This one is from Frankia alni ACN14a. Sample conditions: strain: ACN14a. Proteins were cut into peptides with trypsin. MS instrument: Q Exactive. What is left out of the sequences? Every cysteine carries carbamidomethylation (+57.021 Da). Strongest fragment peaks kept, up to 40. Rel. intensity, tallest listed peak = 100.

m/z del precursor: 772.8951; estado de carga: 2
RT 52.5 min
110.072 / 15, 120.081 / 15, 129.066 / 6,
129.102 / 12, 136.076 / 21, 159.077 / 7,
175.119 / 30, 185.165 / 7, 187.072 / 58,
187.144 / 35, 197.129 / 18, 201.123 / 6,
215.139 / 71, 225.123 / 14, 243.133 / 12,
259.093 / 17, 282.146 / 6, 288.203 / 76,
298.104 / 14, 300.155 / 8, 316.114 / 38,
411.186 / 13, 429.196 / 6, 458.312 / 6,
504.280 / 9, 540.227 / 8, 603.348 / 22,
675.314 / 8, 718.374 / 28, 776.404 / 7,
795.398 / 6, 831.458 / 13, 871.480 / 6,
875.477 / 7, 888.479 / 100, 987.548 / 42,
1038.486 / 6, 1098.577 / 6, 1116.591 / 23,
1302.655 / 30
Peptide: EIGEEVGLDVTDIR (confidence 99%)
Modifications: none; Calculated monoisotopic mass: 1543.7730 Da; Share of listed intensity explained: 79%; Bond coverage: 11 of 13; Residues the ladder does not order: E1-I2, T11-D12
Fragment assignments: 888.479 (y8) | 288.203 (y2) | 215.139 (a2) | 187.072 (GE internal) | 987.548 (y9) | 316.114 (GEE internal) | 175.119 (y1) | 1302.655 (y12) | 718.374 (y6) | 1116.591 (y10) | 603.348 (y5) | 259.093 (EE internal) | 225.123 (b2-18) | 298.104 (GEE-18 internal) | 411.186 (b4-18) | 831.458 (y7) | 243.133 (b2) | 504.280 (y4) | 300.155 (b3) | 540.227 (b5-18) | 159.077 (GE-28 internal) | 201.123 (VT internal) | 429.196 (b4) | 282.146 (b3-18) | 1098.577 (y10-18)